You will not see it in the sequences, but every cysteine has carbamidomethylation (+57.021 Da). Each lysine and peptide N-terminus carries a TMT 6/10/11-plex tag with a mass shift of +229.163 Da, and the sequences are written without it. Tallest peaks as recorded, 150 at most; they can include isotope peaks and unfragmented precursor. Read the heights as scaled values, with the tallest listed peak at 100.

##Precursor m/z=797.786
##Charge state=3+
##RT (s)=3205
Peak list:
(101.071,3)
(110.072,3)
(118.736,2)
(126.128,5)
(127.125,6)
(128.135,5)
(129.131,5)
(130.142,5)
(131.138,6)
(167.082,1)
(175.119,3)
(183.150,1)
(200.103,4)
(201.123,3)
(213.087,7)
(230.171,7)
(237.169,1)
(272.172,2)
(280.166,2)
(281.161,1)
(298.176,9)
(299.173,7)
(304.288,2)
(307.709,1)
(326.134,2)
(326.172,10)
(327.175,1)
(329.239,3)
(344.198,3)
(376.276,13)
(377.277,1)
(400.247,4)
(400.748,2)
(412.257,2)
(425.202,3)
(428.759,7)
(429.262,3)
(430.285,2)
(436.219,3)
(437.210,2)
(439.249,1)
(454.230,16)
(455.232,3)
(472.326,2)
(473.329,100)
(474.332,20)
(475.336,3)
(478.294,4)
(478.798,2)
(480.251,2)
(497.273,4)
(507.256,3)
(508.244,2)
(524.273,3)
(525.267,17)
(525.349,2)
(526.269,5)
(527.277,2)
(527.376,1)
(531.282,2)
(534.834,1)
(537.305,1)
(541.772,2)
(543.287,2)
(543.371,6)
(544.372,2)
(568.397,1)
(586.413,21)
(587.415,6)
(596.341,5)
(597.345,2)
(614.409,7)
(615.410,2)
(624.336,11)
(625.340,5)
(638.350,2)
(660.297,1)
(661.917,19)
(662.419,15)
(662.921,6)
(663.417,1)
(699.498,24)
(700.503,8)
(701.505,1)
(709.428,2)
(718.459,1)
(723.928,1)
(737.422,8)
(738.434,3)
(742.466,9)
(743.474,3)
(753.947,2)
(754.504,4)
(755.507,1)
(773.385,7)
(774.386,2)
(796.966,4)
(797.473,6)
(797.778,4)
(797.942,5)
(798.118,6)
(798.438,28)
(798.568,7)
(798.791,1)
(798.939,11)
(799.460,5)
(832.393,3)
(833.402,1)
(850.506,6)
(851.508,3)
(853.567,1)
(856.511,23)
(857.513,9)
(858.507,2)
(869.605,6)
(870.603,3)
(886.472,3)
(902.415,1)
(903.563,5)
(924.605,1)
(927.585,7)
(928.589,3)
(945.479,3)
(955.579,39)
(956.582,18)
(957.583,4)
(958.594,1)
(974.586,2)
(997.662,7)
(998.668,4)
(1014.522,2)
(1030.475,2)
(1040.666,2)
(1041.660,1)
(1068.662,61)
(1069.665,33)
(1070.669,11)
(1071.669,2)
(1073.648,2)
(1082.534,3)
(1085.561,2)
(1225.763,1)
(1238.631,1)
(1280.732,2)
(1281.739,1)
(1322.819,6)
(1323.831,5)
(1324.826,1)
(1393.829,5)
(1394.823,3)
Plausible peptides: {"LALLNVATQGVHLWDLQDR": "fairly high, 90%"}
Monoisotopic mass: 2390.3273 Da | Bonds covered: 10 of 18 | Source protein: WD repeat-containing protein 26 (Wdr26, F1LTR1) | Protein positions: 393-411 | Organism: Rattus norvegicus | Measured neutral mass: 2390.336 Da | Order taken from the database: L1-L3, L4-N5, T8-Q9, G10-V11, W14-D15, L16-D18
Matched peaks:
101.071 Q immonium
110.072 H immonium
126.128 tag reporter
127.125 tag reporter
128.135 tag reporter
129.131 tag reporter
130.142 tag reporter
131.138 tag reporter
175.119 y1+
230.171 intact tag
527.376 b3+
531.282 y4+
541.772 y8++
723.928 b12++
754.504 b5+
755.507 b5+ isotope
797.778 p+++
798.118 p+++ isotope
832.393 y6+
833.402 y6+ isotope
853.567 b6+
924.605 b7+
945.479 y7+
1082.534 y8+
1238.631 y10+

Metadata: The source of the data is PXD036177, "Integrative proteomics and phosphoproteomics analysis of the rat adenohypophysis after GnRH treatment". The analysed material came from Rattus norvegicus. Experimental condition: material: adenohypophysis; multiplexed conditions: negative control and GnRH (gonadorelin) treated. Peptides were produced with trypsin as the protease. Spectra were acquired by HCD fragmentation; the instrument was Q Exactive HF.